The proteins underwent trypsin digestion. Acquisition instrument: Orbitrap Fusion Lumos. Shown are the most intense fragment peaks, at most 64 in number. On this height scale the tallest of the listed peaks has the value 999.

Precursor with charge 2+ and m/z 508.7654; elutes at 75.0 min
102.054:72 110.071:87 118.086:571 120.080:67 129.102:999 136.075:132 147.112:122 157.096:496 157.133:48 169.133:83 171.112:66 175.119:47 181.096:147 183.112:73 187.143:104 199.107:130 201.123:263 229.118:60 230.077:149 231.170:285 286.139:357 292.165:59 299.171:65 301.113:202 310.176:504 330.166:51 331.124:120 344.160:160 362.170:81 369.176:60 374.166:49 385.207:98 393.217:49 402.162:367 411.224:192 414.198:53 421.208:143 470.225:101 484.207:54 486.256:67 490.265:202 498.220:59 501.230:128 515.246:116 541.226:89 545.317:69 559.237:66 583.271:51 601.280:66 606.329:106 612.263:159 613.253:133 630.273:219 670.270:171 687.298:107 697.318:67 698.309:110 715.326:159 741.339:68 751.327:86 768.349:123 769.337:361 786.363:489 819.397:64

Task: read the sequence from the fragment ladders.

The 2+ precursor ion, m/z 508.7654, has neutral mass 1015.516 Da.

The b-ion series, read from the N-terminus, with a start of 1.007 (one proton):
b 157.096: +156.089 = a gap, perhaps R, or G + V
b 286.139: +129.043 = E
b 385.207: +99.068 = V
b 486.256: +101.049 = T
b 601.280: +115.024 = D
b 715.326: +114.046 = N
b 786.363: +71.037 = A
Last b ion to whole peptide (MH+, less water): 212.15 = a gap, perhaps L/I + V

Partial sequence: <156.089>EVTDNA<212.15>.

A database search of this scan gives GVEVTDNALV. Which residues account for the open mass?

GV weighs 156.090, for the gap of 156.089.
LV weighs 212.152, for the gap of 212.15.
Total: 1015.519 Da calculated, 1015.516 Da from the precursor.

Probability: 99%
What each peak is: {"102.05": "imm E", "118.09": "y1", "129.10": "a2", "157.10": "b2", "183.11": "int VT-H2O", "201.12": "int VT", "229.12": "int VE", "230.08": "int DN", "231.17": "y2", "286.14": "b3", "299.17": "int NAL", "301.11": "int DNA", "330.17": "int EVT", "331.12": "int TDN", "385.21": "b4", "402.16": "int TDNA", "414.20": "int DNAL", "486.26": "b5", "583.27": "b6-H2O", "601.28": "b6", "697.32": "b7-H2O", "715.33": "b7", "768.35": "b8-H2O", "769.34": "b8-NH3", "786.36": "b8"}